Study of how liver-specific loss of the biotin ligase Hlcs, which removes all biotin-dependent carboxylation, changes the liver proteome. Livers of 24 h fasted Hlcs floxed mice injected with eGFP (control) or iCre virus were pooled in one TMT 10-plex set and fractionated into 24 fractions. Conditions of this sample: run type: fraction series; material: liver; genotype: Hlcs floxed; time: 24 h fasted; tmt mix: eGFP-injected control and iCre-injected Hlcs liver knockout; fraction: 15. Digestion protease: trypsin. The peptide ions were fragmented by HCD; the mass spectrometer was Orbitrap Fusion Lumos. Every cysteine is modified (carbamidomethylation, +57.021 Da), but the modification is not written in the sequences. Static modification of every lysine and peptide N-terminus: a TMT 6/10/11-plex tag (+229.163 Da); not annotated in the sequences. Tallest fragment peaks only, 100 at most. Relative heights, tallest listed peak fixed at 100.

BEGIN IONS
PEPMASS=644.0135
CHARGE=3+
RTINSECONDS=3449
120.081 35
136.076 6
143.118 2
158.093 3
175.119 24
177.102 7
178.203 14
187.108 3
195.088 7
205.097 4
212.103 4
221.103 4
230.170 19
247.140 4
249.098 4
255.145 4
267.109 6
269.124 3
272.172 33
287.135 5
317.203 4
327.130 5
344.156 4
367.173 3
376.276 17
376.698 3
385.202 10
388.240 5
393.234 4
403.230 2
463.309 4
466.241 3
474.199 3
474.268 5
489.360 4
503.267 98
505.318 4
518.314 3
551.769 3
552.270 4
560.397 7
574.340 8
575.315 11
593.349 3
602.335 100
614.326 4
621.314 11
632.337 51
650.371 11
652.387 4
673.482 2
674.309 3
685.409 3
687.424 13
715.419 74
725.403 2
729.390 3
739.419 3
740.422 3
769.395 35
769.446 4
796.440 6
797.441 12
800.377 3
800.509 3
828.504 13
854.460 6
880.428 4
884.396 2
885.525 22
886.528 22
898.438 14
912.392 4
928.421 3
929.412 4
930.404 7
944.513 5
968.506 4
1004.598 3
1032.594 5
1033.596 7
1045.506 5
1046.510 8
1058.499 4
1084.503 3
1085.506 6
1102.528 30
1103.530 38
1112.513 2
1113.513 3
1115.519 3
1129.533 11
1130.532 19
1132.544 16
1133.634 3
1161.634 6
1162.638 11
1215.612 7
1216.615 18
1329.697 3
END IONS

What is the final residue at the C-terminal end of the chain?
Arginine (R).

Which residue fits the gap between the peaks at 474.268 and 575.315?
Observed 101.047, residue mass 101.048, matched to threonine (T).

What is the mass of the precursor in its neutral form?
With 1.00728 as the proton mass, (m/z − 1.00728) × 3 = 1929.019 Da.

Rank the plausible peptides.
SADVIIGFEHGTAVER
Est. probability: 0.99

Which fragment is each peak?
Imm-F	120.081
y1-NH3	158.093
y1	175.119
int(GF-CO)	177.102
int(HG)	195.088
int(GF)	205.097
whole tag	230.170
int(EH-H2O)	249.098
int(EH)	267.109
y2-NH3	287.135
b1	317.203
int(HGTA)	367.173
y7++	385.202
b2	388.240
y3	403.230
y4	474.268
b3	503.267
y10++	551.769
y10++ M+1	552.270
a4	574.340
y5	575.315
b4	602.335
y6-H2O	614.326
y6	632.337
a5	687.424
b5	715.419
y7	769.395
a6	800.509
b6	828.504
y8-H2O	880.428
b7	885.525
b7 M+1	886.528
y8	898.438
a8	1004.598
b8	1032.594
y9	1045.506
y10-NH3	1085.506
y10	1102.528
y10 M+1	1103.530
a9	1133.634
b9	1161.634
y11	1215.612

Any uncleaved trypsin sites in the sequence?
No site was missed.